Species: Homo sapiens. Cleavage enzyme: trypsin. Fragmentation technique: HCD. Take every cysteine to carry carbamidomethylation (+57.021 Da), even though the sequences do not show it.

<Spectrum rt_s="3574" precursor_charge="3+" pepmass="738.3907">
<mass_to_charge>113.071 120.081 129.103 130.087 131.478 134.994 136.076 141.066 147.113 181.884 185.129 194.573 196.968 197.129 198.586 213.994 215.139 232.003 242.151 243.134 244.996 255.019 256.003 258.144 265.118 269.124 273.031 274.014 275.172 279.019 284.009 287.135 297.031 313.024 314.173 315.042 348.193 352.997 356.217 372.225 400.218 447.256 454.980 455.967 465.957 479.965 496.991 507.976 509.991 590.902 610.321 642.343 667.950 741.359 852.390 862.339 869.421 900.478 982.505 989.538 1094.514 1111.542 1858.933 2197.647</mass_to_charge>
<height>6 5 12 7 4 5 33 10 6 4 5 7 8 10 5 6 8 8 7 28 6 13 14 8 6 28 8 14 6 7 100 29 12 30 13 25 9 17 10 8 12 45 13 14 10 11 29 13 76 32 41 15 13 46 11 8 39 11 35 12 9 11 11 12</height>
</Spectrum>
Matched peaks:
129.103 y1-H2O+
130.087 y1-NH3+
136.076 imm Y
141.066 b2-H2O+
147.113 y1+
258.144 y2-NH3+
269.124 b3-H2O+
275.172 y2+
287.135 b3+
314.173 internal ALE
348.193 internal IYA
356.217 internal LLE
372.225 a4+
400.218 b4+
447.256 y4+
610.321 y5+
642.343 b6+
741.359 y6+
852.390 y7-NH3+
869.421 y7+
900.478 b8-H2O+
982.505 y8+
989.538 b9+
1094.514 y9-NH3+
1111.542 y9+
What it could be:
1) GTQLLEIYALEIQMYTAQK [0.99]
Precursor mass error: +2.4 ppm | Matched intensity: 43% | Organism: Homo sapiens | Observed mass: 2212.150 Da